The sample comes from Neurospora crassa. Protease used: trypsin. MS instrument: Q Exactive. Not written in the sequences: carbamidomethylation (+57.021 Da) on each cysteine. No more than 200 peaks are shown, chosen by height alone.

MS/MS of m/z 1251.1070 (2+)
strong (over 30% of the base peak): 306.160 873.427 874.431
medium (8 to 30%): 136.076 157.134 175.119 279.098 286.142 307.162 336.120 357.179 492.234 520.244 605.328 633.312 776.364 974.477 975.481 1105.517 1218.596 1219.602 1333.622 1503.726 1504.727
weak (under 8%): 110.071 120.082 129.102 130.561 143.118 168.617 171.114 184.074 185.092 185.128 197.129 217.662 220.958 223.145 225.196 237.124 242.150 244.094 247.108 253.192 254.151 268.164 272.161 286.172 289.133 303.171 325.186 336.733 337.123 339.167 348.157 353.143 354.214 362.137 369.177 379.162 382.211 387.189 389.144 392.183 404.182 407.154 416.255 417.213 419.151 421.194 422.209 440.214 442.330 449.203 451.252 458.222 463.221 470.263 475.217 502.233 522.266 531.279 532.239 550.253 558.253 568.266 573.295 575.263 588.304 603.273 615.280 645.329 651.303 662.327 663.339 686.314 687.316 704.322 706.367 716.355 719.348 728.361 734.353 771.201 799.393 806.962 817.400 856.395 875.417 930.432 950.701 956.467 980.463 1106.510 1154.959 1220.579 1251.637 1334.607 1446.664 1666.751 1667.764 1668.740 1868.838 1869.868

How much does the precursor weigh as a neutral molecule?
The expression (m/z − 1.00728) × 2 evaluates to 2500.199 Da.

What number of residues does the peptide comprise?
Residues: 24.

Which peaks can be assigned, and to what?
175.119 is y1, 306.160 is y2, 421.194 is y3, 662.327 is y6, 719.348 is y7, 776.364 is y8, 873.427 is y9, 974.477 is y10, 1105.517 is y11, 1218.596 is y12, 1333.622 is y13, 1503.726 is y15, 185.128 is b2, 463.221 is b4, 520.244 is b5, 633.312 is b6, 289.133 is y2-17, 856.395 is y9-17, 956.467 is y10-18, 875.417 is y17-18^2, 502.233 is b5-18, 716.355 is b7-18, 817.400 is b8-18, 980.463 is b9-18, 157.134 is a2, 605.328 is a6, 143.118 is int GL-28, 171.114 is int GL, 242.150 is int GIA, 254.151 is int GLT-18, 272.161 is int GLT, 279.098 is int YD, 286.142 is int DGL, 336.120 is int YDG, 357.179 is int GIAD, 382.211 is int PGGGI, 387.189 is int DGLT, 392.183 is int IYD, 449.203 is int IYDG, 136.076 is imm Y, 307.162 is y2+i, 337.123 is int YDG+i, 874.431 is y9+i, 975.481 is y10+i, 1219.602 is y12+i, 1504.727 is y15+i

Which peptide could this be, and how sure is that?
AIYDGLTTYGLDLMTPGGGIADMR
Certainty: almost certain, 99%

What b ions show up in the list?
b2, b4, b5 and b6.

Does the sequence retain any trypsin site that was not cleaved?
Count: 0.